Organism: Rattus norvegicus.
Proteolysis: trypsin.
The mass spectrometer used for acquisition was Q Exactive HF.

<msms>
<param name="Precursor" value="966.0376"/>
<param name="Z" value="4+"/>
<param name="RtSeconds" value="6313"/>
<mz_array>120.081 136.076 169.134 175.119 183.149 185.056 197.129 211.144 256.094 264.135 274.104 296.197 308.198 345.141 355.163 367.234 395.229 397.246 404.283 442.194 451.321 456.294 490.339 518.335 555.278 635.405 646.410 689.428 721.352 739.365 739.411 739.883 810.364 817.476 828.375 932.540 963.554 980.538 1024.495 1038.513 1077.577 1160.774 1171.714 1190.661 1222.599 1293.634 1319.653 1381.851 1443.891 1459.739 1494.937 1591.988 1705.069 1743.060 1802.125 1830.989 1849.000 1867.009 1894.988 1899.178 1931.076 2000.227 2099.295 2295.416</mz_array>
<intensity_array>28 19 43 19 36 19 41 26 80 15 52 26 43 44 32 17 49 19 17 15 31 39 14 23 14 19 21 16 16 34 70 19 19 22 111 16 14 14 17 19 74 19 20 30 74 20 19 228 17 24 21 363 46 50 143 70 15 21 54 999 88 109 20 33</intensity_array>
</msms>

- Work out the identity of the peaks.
  y_1 +R: 175.119
y_4 +PAL: 456.294
y_7 +PGE: 739.411
y_8 +K(tmtpro): 1171.714
y_10 +PL: 1381.851
y_11 +L: 1494.937
y_12 +P: 1591.988
y_13 +L: 1705.069
y_14 +P: 1802.125
y_15 +P: 1899.178
y_16 +T: 2000.227
y_17 +V: 2099.295
y_19 +PV: 2295.416
b_3 +DSA: 274.104
b_4 +A: 345.141
b_5 +P: 442.194
b_8 +SPI: 739.365
b_14: 1293.634
b_2-18: 185.056
b_3-18: 256.094
b_8-18: 721.352
prec^2: 1931.076
int PV-28: 169.134
int PI-28: 183.149
int PV: 197.129
int PI: 211.144
int PVV: 296.197
int PIP: 308.198
int PAAD: 355.163
int PSPI: 395.229
int PVVT: 397.246
int PPLPL: 518.335
int PAADSL: 555.278

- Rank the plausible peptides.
  DSAAPSPIPAADSLSADPVVTPPLPLPLK(tmtpro)PGEPALR
Confidence: confident, 99%
Other possibilities: none found